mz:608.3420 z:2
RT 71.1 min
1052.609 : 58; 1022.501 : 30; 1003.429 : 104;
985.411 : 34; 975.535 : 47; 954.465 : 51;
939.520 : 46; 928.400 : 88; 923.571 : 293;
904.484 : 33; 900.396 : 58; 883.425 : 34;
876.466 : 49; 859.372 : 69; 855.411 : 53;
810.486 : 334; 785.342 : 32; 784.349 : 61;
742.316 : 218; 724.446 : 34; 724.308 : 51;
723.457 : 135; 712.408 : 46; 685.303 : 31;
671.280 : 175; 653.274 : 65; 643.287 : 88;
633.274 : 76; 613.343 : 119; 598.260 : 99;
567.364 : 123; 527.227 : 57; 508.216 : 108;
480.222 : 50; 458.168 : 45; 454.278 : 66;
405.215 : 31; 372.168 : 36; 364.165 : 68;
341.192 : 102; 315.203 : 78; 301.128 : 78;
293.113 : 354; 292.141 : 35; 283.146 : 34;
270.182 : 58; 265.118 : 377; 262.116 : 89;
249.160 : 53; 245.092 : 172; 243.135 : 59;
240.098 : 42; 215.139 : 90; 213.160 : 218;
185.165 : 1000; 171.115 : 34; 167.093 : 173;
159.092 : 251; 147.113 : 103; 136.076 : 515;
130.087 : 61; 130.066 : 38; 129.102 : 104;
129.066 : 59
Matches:
* YELSGVLLH[Carbamidomethyl]K	90%
Elemental formula: C56H90N14O16 | Theoretical neutral mass: 1214.6659 Da | Precursor error: +2.9 ppm | Explained intensity: 36% | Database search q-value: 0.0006 | Observed mass: 1214.669 Da | Order taken from the database: G5-V6
Peak assignments:
129.10 y1-H2O+
130.09 y1-NH3+
136.08 imm. Y
147.11 y1+
265.12 a2+
270.18 internal GVL
293.11 b2+
341.19 y2+
454.28 y3+
567.36 y4+
723.46 y6+
810.49 y7+
923.57 y8+
1052.61 y9+

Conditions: Origin (species): Bombyx mori. Experimental condition: material: whole animal; time: egg, freshly laid (white); stage: egg. The protease used was trypsin. Fragmentation by HCD; spectra measured on Orbitrap Exploris 480.